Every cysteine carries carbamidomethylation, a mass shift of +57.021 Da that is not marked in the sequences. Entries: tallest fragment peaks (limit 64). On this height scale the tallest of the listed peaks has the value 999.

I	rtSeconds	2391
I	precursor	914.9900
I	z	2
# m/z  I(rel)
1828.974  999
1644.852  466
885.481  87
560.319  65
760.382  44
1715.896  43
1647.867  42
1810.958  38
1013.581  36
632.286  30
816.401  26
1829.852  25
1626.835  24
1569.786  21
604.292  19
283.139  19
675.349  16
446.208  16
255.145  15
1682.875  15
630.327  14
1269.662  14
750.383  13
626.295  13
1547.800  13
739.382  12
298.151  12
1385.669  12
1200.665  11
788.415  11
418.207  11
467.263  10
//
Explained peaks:
- 560.32: y5
- 675.35: y6 +D
- 788.42: y7 +L
- 885.48: y8 +P
- 1013.58: y9 +K
- 1547.80: y13
- 1644.85: y14 +P
- 1715.90: y15 +A
- 467.26: b5
- 630.33: b6 +Y
- 816.40: b7 +W
- 1269.66: b11
- 1569.79: b14 +GGW
- 1682.88: b15 +I
- 1626.84: y14-H2O
- 1828.97: parent
- 283.14: internal-PGQ
- 626.30: internal-PLDGGW
- 632.29: internal-PGQYW
- 760.38: internal-PGQYWK
Assignment: LAPGQYWKPLDGGWIK (prob. 99%)
Mods: none
Chemical formula: C89H129N21O21
Calculated mass: 1827.9672 Da
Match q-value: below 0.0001
Protein: DUF1318 domain-containing protein (CCNA_03667, A0A0H3CDZ2)
Location: 102-117
Measured neutral mass: 1827.965 Da
Order not fixed by the main ion series: G4-Q5, G12-W14

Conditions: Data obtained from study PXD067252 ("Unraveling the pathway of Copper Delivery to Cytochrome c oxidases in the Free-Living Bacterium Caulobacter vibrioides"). The sample was obtained from Caulobacter vibrioides NA1000. The sample: strain: NA1000; material: whole cells. Protease used: trypsin. Spectra were acquired on timsTOF Pro.